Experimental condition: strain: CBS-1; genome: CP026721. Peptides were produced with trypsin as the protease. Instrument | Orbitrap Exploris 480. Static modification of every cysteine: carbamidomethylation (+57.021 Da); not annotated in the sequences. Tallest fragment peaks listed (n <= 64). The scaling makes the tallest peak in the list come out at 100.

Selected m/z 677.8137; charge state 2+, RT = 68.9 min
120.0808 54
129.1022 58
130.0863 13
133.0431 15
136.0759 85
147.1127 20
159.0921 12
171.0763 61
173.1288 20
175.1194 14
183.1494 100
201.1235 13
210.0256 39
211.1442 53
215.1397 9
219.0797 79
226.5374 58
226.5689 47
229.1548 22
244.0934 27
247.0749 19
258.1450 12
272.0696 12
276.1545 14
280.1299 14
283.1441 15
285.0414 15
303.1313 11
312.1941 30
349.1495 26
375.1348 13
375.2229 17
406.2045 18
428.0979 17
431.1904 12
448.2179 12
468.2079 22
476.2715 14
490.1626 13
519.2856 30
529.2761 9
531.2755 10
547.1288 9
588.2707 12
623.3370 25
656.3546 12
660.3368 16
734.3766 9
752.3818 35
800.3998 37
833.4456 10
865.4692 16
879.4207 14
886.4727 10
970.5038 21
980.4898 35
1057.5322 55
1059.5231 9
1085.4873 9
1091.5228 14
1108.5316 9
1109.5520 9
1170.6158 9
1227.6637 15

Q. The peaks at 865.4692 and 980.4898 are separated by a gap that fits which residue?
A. The gap comes to 115.0206. The residue that fits is aspartate (D), residue mass 115.0269.

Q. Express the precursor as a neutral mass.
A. Multiplying (m/z − 1.00728) by 2 gives a neutral mass of 1353.613 Da.

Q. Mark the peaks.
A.
imm F: 120.08
y1-H2O: 129.10
y1-NH3: 130.09
y1: 147.11
a2: 219.08
b2: 247.07
y2-H2O: 258.15
y2: 276.15
b3: 375.13
y3: 375.22
y4: 476.27
b4: 490.16
y5: 623.34
y6-H2O: 734.38
y6: 752.38
y7: 865.47
y8: 980.49
y9-NH3: 1091.52

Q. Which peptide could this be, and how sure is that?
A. DMQDIEFTVEK
Conf.: 99%

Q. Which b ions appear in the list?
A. b2, b3 and b4.

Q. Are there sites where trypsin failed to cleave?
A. No.

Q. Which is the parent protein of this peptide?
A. Pyruvate, phosphate dikinase (CBS1_01605, A0ABX5QQD2), residues 323 to 333.

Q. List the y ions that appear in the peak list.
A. y1, y2, y3, y4, y5, y6, y7 and y8.